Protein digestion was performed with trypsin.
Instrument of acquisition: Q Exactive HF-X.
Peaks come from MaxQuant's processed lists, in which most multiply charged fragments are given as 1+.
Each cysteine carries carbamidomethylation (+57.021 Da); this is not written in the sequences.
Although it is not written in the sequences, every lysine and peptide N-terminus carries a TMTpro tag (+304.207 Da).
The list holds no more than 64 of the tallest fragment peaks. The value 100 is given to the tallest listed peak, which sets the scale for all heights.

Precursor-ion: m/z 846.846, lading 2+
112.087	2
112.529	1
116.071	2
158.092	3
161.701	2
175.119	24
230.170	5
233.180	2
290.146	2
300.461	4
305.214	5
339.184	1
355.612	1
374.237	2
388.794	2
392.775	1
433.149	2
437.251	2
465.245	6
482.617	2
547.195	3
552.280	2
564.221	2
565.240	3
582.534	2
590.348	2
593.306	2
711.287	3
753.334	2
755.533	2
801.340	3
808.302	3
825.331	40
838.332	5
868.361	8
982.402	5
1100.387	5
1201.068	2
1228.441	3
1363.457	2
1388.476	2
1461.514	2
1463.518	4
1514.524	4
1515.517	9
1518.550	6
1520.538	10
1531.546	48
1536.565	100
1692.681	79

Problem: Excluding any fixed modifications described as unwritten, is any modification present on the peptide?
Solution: None.

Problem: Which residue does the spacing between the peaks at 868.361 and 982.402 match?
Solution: For a gap of 114.041, the match is asparagine (N), with residue mass 114.043.

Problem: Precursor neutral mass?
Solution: 1691.677 Da, found by subtracting 1.00728 from the m/z and multiplying the difference by 2.

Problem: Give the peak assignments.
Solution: 175.119 y1, 290.146 y2, 564.221 y4, 711.287 y5, 825.331 y6, 1100.387 y8, 1228.441 y9, 465.245 b1, 593.306 b2, 753.334 b3, 868.361 b4, 982.402 b5, 158.092 y1-NH3, 433.149 y3-NH3, 547.195 y4-NH3, 808.302 y6-NH3, 437.251 a1, 838.332 p-NH3++, 1692.681 p, 112.087 immonium R-NH3, 305.214 tag ion

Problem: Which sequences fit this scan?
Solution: CQCDNFNCDR
Estimated confidence: near certain, 99%